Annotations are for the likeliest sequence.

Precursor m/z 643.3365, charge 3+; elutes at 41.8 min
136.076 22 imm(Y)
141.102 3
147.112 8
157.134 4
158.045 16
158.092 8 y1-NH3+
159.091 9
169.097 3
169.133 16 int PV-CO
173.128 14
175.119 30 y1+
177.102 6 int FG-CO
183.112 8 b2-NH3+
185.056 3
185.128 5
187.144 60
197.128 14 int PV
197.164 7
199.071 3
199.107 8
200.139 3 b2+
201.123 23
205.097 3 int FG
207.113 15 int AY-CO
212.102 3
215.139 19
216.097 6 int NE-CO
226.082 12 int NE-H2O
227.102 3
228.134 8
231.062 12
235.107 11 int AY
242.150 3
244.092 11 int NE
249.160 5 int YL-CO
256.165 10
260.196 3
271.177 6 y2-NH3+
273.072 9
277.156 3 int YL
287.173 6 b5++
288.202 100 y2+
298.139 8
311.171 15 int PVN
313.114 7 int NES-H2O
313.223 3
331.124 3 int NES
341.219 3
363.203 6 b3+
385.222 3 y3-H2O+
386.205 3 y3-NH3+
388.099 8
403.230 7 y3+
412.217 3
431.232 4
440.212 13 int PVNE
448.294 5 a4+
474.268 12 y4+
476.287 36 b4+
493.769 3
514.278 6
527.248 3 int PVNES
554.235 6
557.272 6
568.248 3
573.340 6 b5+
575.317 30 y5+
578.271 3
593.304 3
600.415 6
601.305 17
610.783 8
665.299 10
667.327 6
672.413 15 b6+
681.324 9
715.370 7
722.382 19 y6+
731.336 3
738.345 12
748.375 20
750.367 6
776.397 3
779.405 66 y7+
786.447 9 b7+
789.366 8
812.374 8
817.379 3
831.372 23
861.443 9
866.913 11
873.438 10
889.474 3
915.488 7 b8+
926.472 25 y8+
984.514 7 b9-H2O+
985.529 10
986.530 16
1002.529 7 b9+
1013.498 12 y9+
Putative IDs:
  KAYLPVNESFGFTADLR: 99%
Modifications: none | Formula: C89H134N22O26 | Intensity explained: 54% | Protein match: Elongation factor 2 (EEF2, P13639) | Residues: 785-801 | Protein's organism: Homo sapiens | Order not fixed by the main ion series: K1-A2

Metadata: The sample originates from Homo sapiens. Experimental condition: material: lung tissue; clinical group: lung squamous cell carcinoma tumor; method: label-free LC-MS/MS, Q Exactive, basic reversed-phase fractionation; fraction: bRPLC fraction 06. Frag. method: HCD.